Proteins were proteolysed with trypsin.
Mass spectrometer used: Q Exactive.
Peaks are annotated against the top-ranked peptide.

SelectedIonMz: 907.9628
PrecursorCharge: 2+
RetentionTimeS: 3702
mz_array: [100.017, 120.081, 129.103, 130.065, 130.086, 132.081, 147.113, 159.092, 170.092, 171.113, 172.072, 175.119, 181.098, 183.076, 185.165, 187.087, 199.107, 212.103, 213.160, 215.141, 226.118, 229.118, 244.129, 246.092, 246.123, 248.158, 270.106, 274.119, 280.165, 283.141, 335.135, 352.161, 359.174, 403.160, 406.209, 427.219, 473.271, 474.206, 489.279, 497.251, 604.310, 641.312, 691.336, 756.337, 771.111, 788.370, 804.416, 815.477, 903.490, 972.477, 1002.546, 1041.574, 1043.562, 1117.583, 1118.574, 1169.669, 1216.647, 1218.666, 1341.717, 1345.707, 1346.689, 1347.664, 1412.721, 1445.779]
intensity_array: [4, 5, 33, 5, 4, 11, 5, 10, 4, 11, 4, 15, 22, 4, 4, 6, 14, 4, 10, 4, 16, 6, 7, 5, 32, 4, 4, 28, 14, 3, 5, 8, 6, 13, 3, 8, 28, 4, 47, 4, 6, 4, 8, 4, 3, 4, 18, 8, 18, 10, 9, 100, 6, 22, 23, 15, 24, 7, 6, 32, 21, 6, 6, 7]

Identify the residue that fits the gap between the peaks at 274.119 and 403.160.
The peaks are 129.041 apart, matching glutamate (E) with residue mass 129.043.

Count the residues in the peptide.
Its length is 15 residues.

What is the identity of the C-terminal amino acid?
R, arginine.

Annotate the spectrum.
1041.57 y8+; 246.12 a2+; 274.12 b2+; 175.12 y1+; 1169.67 y9+; 403.16 b3+; 159.09 imm(W); 815.48 y6+; 1341.72 y11+; 756.34 b7-H2O+

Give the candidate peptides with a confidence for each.
SWEAGDKPEVLELWR - confident, 99%
Likely interfering peptide: GNPTVEVDVVLSDGSLGR (2+, m/z 907.47): 172.07 b2+; 489.28 y5+; 604.31 y6+; 691.34 y7+; 903.49 y9+; 1117.58 y11+; 1216.65 y12+